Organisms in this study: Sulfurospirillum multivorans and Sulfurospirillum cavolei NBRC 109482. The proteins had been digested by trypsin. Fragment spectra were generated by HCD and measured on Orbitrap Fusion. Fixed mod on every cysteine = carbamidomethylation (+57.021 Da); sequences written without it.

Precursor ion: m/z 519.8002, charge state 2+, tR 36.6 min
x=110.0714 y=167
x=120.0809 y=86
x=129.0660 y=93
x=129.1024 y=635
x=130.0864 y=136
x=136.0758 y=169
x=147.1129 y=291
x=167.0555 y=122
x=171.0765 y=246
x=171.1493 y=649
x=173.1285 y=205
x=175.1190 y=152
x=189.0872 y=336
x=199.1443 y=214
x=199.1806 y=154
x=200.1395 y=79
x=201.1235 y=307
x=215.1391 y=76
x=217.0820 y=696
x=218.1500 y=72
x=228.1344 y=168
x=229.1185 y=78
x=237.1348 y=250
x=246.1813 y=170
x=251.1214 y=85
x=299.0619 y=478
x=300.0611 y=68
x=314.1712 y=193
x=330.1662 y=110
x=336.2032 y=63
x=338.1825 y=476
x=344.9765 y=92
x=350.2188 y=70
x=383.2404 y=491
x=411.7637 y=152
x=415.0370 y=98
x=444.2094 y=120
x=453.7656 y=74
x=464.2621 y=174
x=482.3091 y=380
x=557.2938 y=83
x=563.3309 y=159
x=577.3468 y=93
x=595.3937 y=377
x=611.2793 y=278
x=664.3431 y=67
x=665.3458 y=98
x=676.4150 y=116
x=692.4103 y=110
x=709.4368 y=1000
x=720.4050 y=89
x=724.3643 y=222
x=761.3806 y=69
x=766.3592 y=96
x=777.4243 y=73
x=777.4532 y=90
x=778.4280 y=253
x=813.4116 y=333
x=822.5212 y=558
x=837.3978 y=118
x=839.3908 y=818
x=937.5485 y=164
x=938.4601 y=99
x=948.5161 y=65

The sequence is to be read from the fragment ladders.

The precursor is at m/z 519.8002, its charge is 2+, and its neutral mass is 1037.586 Da.

y-ion series, C-terminus onward, starting at 19.018 (water plus a proton):
y1 147.1129: +128.0951 = K
y2 246.1813: +99.0684 = V
y3 383.2404: +137.0591 = H
y4 482.3091: +99.0687 = V
y5 595.3937: +113.0846 = L/I
y6 709.4368: +114.0431 = N
y7 822.5212: +113.0844 = L/I
y8 937.5485: +115.0273 = D
The whole peptide (MH+) lies 101.04 above the last y ion, matching T

From the N-terminus, the b series, with one proton (1.007) as its origin:
b2 217.0820: +216.0747 = a gap (could be D + T, or E + S, in either order)
b3 330.1662: +113.0842 = L/I
b4 444.2094: +114.0432 = N
b5 557.2938: +113.0844 = L/I

It matches TDINLVHVK, which is 1037.587 Da by calculation. Caveat: nothing in these steps tells L from I.

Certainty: high
Labelled peaks: 110.07 is imm H, 129.10 is y1-H2O, 130.09 is y1-NH3, 147.11 is y1, 189.09 is a2, 217.08 is b2, 246.18 is y2, 330.17 is b3, 336.20 is internal VHV, 350.22 is internal LVH, 383.24 is y3, 411.76 is y7²⁺, 444.21 is b4, 464.26 is internal NLVH, 482.31 is y4, 557.29 is b5, 595.39 is y5, 692.41 is y6-NH3, 709.44 is y6, 822.52 is y7, 937.55 is y8